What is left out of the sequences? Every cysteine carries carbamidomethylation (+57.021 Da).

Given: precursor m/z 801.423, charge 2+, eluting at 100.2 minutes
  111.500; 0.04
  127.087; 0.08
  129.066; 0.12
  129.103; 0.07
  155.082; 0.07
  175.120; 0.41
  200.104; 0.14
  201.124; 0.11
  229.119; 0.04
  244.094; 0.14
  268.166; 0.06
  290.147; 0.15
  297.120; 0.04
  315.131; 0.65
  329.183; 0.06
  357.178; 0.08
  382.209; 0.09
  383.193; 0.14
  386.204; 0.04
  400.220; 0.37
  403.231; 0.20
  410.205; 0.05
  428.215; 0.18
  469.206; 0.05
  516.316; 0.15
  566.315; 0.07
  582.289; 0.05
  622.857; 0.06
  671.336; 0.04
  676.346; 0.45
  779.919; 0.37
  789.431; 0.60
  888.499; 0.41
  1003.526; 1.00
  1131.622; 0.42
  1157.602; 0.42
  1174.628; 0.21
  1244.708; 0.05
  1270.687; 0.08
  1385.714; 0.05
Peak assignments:
  175.120 y1+ +R
  290.147 y2+ +D
  403.231 y3+ +I
  516.316 y4+ +I
  676.346 y5+ +C
  789.431 y6+ +L
  888.499 y7+ +V
  1003.526 y8+ +D
  1174.628 y9+ +K(carb)
  129.066 b2+ +AG
  200.104 b3+ +A
  315.131 b4+ +D
  428.215 b5+ +I
  386.204 y3-NH3+
  1157.602 y9-NH3+
  1270.687 y10-NH3+
  1385.714 y11-NH3+
  297.120 b4-H2O+
  410.205 b5-H2O+
  582.289 b6-NH3+
  400.220 a5+
  201.124 DI-CO internal
  229.119 DI internal
  244.094 GAD internal
  357.178 GADI internal
Peptide call: AGADIK(carb)DVLCIIDR
Probability: 0.90
Could also be: none found
Chemical formula: C67H116N20O23S
Theoretical neutral mass: 1600.8243 Da
Matched intensity: 79%
Protein: Hypoxanthine/guanine phosphoribosyltransferase (hpt, Q6M0X3)
Protein positions: 140-153
Organism: Methanococcus maripaludis
Order not shown by the fragments: A1-G2

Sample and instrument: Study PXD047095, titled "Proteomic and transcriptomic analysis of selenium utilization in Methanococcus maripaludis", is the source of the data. Organism: Methanococcus maripaludis. Cell pellets lysed in urea/thiourea, reduced with DTT, alkylated with iodoacetamide, trypsin digested, ZipTip C18 desalted; nanoLC on Acclaim PepMap C18 with label-free DDA on a Q Exactive HF via NanoMate. The sample: strain: JJ (DSM 2067); genome: CP026606; material: cells; medium: McSe medium. Cleaved with trypsin. The peptide ions were fragmented by HCD.